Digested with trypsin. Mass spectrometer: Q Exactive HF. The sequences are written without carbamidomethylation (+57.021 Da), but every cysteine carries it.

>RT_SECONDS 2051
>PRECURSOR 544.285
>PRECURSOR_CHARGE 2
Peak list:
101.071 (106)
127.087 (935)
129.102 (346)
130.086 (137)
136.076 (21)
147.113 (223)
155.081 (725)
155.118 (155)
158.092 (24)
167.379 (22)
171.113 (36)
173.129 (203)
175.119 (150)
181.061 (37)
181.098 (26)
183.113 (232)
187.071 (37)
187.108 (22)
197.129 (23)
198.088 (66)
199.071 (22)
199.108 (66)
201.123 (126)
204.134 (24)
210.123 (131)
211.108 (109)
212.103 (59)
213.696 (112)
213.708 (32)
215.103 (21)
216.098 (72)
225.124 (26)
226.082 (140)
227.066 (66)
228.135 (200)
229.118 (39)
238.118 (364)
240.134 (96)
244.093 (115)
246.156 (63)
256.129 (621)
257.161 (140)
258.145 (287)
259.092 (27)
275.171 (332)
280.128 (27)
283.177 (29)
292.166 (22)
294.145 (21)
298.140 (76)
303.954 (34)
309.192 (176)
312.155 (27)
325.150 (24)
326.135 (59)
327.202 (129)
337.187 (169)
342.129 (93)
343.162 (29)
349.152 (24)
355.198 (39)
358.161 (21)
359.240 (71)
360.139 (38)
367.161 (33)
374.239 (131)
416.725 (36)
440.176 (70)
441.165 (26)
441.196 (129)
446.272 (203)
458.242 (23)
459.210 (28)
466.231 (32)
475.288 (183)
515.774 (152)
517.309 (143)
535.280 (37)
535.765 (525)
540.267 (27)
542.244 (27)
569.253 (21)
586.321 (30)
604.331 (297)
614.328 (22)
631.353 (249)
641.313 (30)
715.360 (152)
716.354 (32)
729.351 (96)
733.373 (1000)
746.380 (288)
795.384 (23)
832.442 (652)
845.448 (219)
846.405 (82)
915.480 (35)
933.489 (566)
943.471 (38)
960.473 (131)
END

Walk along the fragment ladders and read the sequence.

Neutral mass 1086.555 Da (precursor m/z 544.285, 2+).

y ions: C-terminus first, starting mass water plus a proton (19.018):
y1 147.113: +128.095 = K
y2 275.171: +128.058 = Q
y3 374.239: +99.068 = V
y4 475.288: +101.049 = T
y5 604.331: +129.043 = E
y6 733.373: +129.042 = E
y7 832.442: +99.069 = V
y8 933.489: +101.047 = T
Step from the last y ion to MH+: 154.07 = a gap (could be G + P, in either order)

b series, reading in from the N-terminus, initial value a proton (1.007):
b2 155.081: +154.074 = a gap (could be G + P, in either order)
b3 256.129: +101.048 = T
b4 355.198: +99.069 = V

Result: [154.074]TVEETVQK, incomplete where a mass is shown.

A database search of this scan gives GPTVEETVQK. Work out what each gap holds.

- GP: calculated 154.074, observed 154.074
Whole peptide: calculated 1086.556 Da, measured 1086.555.

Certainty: 0.99
Marked peaks: {"733.373": "y6", "127.087": "a2", "155.081": "b2", "832.442": "y7", "256.129": "b3", "933.489": "y8", "238.118": "b3-H2O", "129.102": "y1-H2O", "275.171": "y2", "604.331": "y5", "258.145": "y2-NH3", "183.113": "internal-TV-H2O", "147.113": "y1", "173.129": "internal-TV-CO", "228.135": "a3", "475.288": "y4", "337.187": "b4-H2O", "715.360": "y6-H2O", "515.774": "y9^2+", "257.161": "y2-H2O", "130.086": "y1-NH3", "374.239": "y3", "327.202": "a4", "201.123": "internal-TV", "211.108": "internal-VE-H2O", "101.071": "Imm-Q", "342.129": "internal-EET-H2O", "199.108": "internal-PT", "229.118": "internal-VE", "355.198": "b4", "360.139": "internal-EET", "535.280": "p-H2O^2+", "171.113": "internal-PT-CO", "416.725": "y7^2+", "915.480": "y8-H2O", "466.231": "b5-H2O", "586.321": "y5-H2O", "459.210": "internal-TVEE", "259.092": "internal-EE", "181.098": "internal-PT-H2O", "795.384": "b8-H2O", "458.242": "y8-H2O^2+", "358.161": "internal-VEE"}
Probably mixed in: QDVDNASLAR [z=2] - y1 175.119, b2 244.093, y2 246.156, b3 343.162, y3 359.240, y4 446.272, y5 517.309, y6 631.353, y7 746.380, y8 845.448, y9 960.473